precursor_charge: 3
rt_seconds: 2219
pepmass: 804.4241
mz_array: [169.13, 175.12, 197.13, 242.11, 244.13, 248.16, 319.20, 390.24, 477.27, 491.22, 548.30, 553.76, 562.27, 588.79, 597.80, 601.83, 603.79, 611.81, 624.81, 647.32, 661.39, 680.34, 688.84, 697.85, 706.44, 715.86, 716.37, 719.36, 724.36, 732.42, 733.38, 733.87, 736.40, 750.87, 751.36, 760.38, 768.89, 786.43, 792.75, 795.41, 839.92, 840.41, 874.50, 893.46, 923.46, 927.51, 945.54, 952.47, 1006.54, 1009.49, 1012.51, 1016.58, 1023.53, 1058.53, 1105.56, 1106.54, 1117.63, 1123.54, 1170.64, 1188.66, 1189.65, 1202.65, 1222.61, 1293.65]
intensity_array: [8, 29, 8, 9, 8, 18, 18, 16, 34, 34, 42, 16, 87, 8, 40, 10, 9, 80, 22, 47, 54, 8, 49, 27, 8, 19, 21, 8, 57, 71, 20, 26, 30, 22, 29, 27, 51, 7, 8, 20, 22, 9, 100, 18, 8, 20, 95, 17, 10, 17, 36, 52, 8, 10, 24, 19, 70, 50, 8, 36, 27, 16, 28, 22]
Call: KVEHEISEGNVATAAAAALASAATK isolated at M+1
Estimated probability: 0.90
Modifications: none
Elemental formula: C102H172N30O37
Monoisotopic mass: 2409.2500 Da
Cleavages seen: 16 of 24
Source protein: SWI/SNF complex subunit SMARCC1 (SMARCC1, Q92922)
Species: Homo sapiens
Measured neutral mass: 2410.250 Da (M+1 peak)
Assigned peaks: 244.13 = internal-ATA, 248.16 = y2+, 319.20 = y3+, 390.24 = y4+, 477.27 = y5+, 548.30 = y6+, 553.76 = b10-NH3++, 562.27 = b10++, 611.81 = b11++, 647.32 = b12++, 661.39 = y7+, 688.84 = b13-H2O++, 697.85 = b13++, 719.36 = b6-NH3+, 724.36 = b14-H2O++, 732.42 = y8+, 733.38 = b14++, 736.40 = b6+, 760.38 = b15-NH3++, 768.89 = b15++, 786.43 = y9-NH3+, 795.41 = b16-H2O++, 839.92 = b17++, 874.50 = y10+, 923.46 = b19-NH3++, 927.51 = y11-H2O+, 945.54 = y11+, 952.47 = b8+, 1009.49 = b9+, 1016.58 = y12+, 1117.63 = y13+, 1123.54 = b10+, 1170.64 = y14-H2O+, 1188.66 = y14+, 1222.61 = b11+, 1293.65 = b12+

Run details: In terms of species, the sample is from Homo sapiens. The fragmentation method was HCD.